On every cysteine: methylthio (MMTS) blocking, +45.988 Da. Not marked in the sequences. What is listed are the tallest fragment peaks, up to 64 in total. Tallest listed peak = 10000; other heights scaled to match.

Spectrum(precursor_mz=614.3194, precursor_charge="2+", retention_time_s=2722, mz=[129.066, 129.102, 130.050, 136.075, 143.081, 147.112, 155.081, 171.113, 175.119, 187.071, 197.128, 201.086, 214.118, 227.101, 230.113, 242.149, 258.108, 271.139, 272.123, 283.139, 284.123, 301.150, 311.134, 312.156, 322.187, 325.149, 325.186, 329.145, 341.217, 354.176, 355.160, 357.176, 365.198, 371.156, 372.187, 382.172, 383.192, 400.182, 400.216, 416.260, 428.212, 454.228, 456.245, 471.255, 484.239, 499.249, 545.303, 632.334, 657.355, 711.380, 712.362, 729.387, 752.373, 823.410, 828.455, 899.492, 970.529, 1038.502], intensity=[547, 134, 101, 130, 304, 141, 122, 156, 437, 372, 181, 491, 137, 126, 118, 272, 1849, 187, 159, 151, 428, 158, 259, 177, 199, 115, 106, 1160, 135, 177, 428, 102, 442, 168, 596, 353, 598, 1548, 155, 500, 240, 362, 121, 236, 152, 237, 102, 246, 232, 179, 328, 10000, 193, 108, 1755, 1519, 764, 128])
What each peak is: b2 at 129.066, int. AA at 143.081, int. AV at 171.113, y1 at 175.119, int. GE at 187.071, int. VP at 197.128, int. EA at 201.086, a3 at 230.113, int. AAV at 242.149, b3 at 258.108, int. EAA at 272.123, a4 at 301.150, b4-H2O at 311.134, b4 at 329.145, y7 2+ at 365.198, int. PSEG at 371.156, a5 at 372.187, b5-H2O at 382.172, b5 at 400.182, y4 at 416.260, a6 at 471.255, int. PSEGI at 484.239, b6 at 499.249, y5 at 545.303, y6 at 632.334, y7-H2O at 711.380, y7-NH3 at 712.362, y7 at 729.387, y8 at 828.455, y9 at 899.492, y10 at 970.529
Best match: AGEAAVPSEGIAR
Confidence: 99%
Chemical formula: C51H86N16O19
Calculated monoisotopic mass: 1226.6255 Da
Cleavages seen: 9 of 12
Source protein: Uncharacterized protein (AXG93_2415s1250, A0A176VXC7)
Location: 107-119
Neutral mass: 1226.624 Da
Order not fixed by the main ion series: A1-G2, G10-A12

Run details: Sample source (organism): Marchantia polymorpha. Enzyme: trypsin. How were the spectra acquired? On Orbitrap Exploris 480, using HCD.